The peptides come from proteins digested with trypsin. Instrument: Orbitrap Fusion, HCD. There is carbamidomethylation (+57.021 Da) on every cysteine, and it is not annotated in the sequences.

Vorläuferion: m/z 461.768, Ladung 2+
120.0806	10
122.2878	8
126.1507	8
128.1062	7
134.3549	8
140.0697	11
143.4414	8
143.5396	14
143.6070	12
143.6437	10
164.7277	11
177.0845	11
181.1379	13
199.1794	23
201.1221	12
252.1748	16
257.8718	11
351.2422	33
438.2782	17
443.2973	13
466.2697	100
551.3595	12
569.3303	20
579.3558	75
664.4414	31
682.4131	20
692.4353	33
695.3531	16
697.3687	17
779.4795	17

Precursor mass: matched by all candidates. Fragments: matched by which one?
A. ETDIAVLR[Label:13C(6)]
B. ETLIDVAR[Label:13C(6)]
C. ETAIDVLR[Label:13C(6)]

B, i.e. ETLIDVAR[Label:13C(6)].

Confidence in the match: 99%
Annotation:
181.1379	y1
252.1748	y2
351.2422	y3
466.2697	y4
579.3558	y5
692.4353	y6